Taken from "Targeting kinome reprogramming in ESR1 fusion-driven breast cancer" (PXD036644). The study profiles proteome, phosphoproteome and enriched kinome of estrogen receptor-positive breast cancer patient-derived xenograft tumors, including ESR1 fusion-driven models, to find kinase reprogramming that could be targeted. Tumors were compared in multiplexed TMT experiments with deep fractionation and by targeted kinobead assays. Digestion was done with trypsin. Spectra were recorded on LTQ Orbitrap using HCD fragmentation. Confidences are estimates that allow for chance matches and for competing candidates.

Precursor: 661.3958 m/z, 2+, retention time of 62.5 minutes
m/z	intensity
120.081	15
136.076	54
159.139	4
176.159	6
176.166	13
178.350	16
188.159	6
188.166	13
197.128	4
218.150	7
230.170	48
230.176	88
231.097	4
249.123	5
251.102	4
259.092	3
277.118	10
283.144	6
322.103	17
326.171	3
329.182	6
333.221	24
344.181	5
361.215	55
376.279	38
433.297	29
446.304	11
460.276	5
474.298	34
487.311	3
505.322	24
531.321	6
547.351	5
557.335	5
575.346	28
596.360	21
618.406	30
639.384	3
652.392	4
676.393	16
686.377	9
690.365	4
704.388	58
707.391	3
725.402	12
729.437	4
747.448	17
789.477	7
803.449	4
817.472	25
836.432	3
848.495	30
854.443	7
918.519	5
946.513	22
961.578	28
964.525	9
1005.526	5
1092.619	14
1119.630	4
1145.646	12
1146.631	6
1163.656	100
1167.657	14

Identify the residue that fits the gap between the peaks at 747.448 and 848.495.
The gap equals 101.047 and corresponds to threonine (T), which has a residue mass of 101.048.

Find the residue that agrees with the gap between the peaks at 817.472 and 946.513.
Observed 129.041, residue mass 129.043, matched to glutamate (E).

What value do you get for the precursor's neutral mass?
A neutral mass of 1320.777 Da follows from (m/z − 1.00728) × 2.

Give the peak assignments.
ion	m/z
y1+ +K(+229.16)	376.279
y2+ +E	505.322
y3+ +L	618.406
y4+ +E	747.448
y5+ +T	848.495
y6+ +L	961.578
b1+ +(+229.16)-M	361.215
b2+ +L	474.298
b3+ +T	575.346
b4+ +E	704.388
b5+ +L	817.472
b6+ +E	946.513
y2-H2O+	487.311
y4-H2O+	729.437
b3-H2O+	557.335
b4-H2O+	686.377
a1+	333.221
a2+	446.304
a3+	547.351
a4+	676.393
a5+	789.477
a6+	918.519
p-H2O++	652.392
int. TE	231.097
int. LTE-H2O	326.171
int. LTE	344.181
whole tag	230.170

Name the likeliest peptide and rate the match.
(+229.16)-MLTELEK(+229.16) 0.90